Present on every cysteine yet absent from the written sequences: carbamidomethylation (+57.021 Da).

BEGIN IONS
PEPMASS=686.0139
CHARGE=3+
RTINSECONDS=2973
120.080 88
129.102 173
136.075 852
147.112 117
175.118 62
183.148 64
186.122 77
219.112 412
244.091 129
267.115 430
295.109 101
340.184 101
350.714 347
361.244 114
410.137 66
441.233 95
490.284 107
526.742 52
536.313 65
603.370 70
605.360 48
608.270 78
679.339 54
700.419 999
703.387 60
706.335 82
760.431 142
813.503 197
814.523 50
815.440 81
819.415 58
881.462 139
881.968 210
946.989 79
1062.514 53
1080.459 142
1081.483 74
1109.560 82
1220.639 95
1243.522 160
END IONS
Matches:
  YMDQLGKDEYLPLETLK - very strong
Calculated monoisotopic mass: 2055.0234 Da
Mass error: -1.7 ppm
Explained intensity: 76%
Bonds covered: 11 of 16
Source protein: Cyclin-dependent kinase 1 (cdk-1, P34556)
Location: 108-124
Protein's organism: Caenorhabditis elegans
Observed mass: 2055.020 Da
Residues whose order the peaks leave open: Q4-K7, D8-E9, T15-L16
Fragment ions: y1 (147.112), y3 (361.244), y4 (490.284), y5 (603.370), y6 (700.419), y6^2+ (350.714), y7 (813.503), y10 (1220.639), y15^2+ (881.462), y16^2+ (946.989), b2 (295.109), b3 (410.137), b9 (1080.459), b10 (1243.522), y1-18 (129.102), y14-17^2+ (815.440), a2 (267.115), internal GK (186.122), internal DQ (244.091), internal PLE (340.184), internal PLET (441.233), imm. Y (136.075), y15^2+ isotope (881.968)

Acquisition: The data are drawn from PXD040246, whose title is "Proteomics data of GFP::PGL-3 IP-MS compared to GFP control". The sample analysed here came from Caenorhabditis elegans. Experimental condition: material: embryos; treatment: heat stress (26 °C); extract: GFP-Trap immunoprecipitation. Protease for the digest: trypsin. Instrument = Orbitrap Exploris 480; fragmentation = HCD.